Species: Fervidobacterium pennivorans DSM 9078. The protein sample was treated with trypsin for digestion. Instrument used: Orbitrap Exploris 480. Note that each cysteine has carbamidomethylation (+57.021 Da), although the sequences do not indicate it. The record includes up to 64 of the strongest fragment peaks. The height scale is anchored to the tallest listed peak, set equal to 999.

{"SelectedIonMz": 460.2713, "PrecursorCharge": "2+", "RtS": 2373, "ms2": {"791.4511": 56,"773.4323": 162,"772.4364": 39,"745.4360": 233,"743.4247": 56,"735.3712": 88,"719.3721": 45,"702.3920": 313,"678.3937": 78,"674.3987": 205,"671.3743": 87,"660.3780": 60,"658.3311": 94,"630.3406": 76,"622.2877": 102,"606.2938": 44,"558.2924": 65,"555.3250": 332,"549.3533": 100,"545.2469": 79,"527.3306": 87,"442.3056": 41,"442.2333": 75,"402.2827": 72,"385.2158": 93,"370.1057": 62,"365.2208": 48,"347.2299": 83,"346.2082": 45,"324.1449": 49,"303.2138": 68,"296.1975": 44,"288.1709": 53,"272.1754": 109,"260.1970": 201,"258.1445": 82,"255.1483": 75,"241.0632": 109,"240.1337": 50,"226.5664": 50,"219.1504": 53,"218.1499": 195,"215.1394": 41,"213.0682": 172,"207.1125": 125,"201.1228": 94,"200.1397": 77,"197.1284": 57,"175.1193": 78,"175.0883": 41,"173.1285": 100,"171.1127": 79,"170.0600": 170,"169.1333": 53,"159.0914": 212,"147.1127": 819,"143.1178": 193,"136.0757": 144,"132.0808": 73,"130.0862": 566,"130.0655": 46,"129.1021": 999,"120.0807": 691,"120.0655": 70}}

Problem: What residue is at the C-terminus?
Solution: Lysine, written K.

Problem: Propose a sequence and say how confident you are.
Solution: RLDGLFAK
Probability correct: 99%

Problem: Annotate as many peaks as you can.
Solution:
y1 147.1127
y2 218.1499
y3 365.2208
b3 385.2158
b5 555.3250
b6 702.3920
b7 773.4323
y1-H2O 129.1021
y1-NH3 130.0862
y2-H2O 200.1397
y2-NH3 201.1228
a5 527.3306
a6 674.3987
a7 745.4360
internal GL-CO 143.1178
internal GL 171.1127
imm. F 120.0807

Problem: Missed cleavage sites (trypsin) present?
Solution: Number missed: 1, directly after R1.

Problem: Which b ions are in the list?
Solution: b3, b5, b6 and b7.

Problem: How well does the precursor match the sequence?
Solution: The mass error is -0.7 ppm, as the calculated m/z is 460.2716.

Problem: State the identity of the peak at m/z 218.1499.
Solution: The ion observed at m/z 218.1499 is y2. It represents the last 2 residues (AK), charge 1+.